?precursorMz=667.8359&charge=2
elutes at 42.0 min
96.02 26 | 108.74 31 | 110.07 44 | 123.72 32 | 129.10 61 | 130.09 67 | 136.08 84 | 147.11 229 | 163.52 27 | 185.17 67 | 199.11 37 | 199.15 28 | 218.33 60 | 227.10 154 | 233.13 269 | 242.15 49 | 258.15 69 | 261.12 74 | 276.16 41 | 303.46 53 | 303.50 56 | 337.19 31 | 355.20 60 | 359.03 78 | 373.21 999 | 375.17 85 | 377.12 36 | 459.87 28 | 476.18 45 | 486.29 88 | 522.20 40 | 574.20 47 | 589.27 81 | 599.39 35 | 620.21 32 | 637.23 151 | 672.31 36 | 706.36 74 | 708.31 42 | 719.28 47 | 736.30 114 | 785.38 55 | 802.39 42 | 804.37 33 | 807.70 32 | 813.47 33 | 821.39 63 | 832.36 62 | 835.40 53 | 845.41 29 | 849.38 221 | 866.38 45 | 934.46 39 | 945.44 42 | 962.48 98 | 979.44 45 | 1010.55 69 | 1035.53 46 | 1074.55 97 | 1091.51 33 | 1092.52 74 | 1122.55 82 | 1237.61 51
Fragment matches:
147.11 y1 +K
276.16 y2 +E
373.21 y3 +P
486.29 y4 +I
813.47 y7 +DVL
1074.55 y9 +NM[Oxidation]
1237.61 y10 +Y
261.12 b2 +PY
375.17 b3 +N
522.20 b4 +M[Oxidation]
637.23 b5 +D
736.30 b6 +V
849.38 b7 +L
962.48 b8 +I
129.10 y1-18
130.09 y1-17
258.15 y2-18
355.20 y3-18
1010.55 y9-64
620.21 b5-17
832.36 b7-17
945.44 b8-17
233.13 a2
821.39 a7
199.11 PE-28 internal
227.10 PE internal
377.12 NM[Oxidation]D internal
476.18 NM[Oxidation]DV internal
136.08 immonium Y
Sequences that fit:
1. PYNM[Oxidation]DVLIPEK [99%]
Modified residues: oxidation on M4
Molecular formula: C60H95N13O19S
Theoretical neutral mass: 1333.6588 Da
Mass error: -1.2 ppm
Matched intensity: 69%
Bonds covered: 10 of 10
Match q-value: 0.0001
Residues the ladder does not order: none

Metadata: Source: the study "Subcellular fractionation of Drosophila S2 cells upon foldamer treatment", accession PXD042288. organism=Drosophila melanogaster. Proteolysis was carried out with trypsin. Mass spectrometer: Q Exactive HF. Fragmentation method: HCD.